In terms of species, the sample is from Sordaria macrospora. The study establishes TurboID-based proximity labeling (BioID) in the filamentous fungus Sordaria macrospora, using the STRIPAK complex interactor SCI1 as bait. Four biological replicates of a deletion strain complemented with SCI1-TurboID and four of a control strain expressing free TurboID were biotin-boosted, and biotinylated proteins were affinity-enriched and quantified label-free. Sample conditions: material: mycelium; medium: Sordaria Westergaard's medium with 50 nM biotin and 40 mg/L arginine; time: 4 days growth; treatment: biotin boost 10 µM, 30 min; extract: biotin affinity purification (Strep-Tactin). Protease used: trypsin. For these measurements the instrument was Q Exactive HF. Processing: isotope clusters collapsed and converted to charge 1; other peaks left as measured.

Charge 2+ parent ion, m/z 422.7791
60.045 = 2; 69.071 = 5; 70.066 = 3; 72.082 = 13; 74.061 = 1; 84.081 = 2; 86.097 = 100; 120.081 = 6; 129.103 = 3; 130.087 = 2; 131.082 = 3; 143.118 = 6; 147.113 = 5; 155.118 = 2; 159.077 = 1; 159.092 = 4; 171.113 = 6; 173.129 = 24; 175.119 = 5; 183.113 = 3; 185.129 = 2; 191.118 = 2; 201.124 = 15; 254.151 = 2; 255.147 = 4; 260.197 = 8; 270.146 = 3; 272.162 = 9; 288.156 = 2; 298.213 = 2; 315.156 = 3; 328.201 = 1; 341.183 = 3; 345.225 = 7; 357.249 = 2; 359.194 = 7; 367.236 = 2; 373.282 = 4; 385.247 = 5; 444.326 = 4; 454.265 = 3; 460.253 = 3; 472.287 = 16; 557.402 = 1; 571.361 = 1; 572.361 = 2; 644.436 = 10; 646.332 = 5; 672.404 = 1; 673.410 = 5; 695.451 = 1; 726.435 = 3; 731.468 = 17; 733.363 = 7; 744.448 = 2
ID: ISSLALLK, 0.99
Error: +0.8 ppm; Share of listed intensity explained: 64%; From protein: MPN domain-containing protein (SMACR_01502, A0A8S8ZL55); Position in protein: 34-41; Protein's organism: Sordaria macrospora; Precursor neutral mass: 843.544 Da; Cleavage: one end was not made by the enzyme
Annotation:
mz,ion
60.045,immonium S
84.081,immonium K-NH3
86.097,immonium L/I
129.103,y(1)-H2O
130.087,y(1)-NH3
147.113,y(1)
173.129,a(2)
183.113,b(2)-H2O
185.129,LA internal
201.124,b(2)
254.151,SLA-H2O internal
260.197,y(2)
270.146,b(3)-H2O
272.162,SLA internal
288.156,b(3)
298.213,LAL internal
359.194,SSLA internal
373.282,y(3)
385.247,SLAL internal
454.265,b(5)-H2O
557.402,y(5)
644.436,y(6)
731.468,y(7)